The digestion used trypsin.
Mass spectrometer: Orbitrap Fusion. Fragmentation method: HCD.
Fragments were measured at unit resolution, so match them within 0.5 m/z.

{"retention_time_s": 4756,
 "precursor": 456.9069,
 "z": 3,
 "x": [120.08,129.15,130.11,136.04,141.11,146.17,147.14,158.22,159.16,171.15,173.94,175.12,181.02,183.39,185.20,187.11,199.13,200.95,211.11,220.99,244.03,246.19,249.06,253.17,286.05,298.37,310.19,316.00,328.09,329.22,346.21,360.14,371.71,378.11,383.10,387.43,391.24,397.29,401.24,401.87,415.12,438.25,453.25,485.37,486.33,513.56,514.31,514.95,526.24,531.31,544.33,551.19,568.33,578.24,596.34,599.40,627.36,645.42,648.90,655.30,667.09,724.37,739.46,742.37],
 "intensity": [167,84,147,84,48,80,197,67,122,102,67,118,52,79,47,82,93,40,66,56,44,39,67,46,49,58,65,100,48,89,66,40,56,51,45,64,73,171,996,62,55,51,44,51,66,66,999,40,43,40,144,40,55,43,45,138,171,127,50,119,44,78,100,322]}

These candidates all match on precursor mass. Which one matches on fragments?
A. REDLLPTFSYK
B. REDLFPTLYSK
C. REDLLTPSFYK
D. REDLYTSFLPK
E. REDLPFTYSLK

Candidate A, REDLLPTFSYK.

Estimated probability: 0.99
Peak assignments:
mz,ion
514.31,b4
401.24,b3
742.37,y6
147.14,y1
627.36,b5
397.29,y3
120.08,Imm-F
130.11,y1-NH3
544.33,y4
645.42,y5
199.13,y3²⁺
129.15,a1 or y1-H2O
136.04,Imm-Y
310.19,y2
371.71,y6²⁺